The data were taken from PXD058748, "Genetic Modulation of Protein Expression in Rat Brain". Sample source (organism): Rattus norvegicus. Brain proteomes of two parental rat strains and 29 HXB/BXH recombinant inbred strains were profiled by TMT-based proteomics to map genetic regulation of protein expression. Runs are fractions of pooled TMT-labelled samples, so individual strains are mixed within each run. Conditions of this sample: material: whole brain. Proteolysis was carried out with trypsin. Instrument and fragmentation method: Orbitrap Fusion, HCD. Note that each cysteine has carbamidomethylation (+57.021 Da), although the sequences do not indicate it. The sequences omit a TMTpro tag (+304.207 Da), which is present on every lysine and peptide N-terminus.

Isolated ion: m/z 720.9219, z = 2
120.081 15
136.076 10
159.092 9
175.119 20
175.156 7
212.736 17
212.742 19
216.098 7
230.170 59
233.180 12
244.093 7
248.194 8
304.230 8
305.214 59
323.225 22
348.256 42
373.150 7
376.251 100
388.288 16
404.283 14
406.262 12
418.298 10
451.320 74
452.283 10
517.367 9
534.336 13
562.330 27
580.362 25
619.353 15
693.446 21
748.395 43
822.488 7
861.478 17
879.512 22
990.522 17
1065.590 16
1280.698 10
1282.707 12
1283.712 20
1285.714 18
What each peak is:
451.320 → y1
580.362 → y2
693.446 → y3
822.488 → y4
879.512 → y5
1065.590 → y6
376.251 → b1
562.330 → b2
619.353 → b3
748.395 → b4
861.478 → b5
990.522 → b6
348.256 → a1
534.336 → a2
373.150 → WGE internal
159.092 → imm(W)
305.214 → tag ion
First choice: AWGELEK (0.99)
Monoisotopic mass: 1439.8270 Da
Error: +1.6 ppm
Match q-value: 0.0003
Species: Rattus norvegicus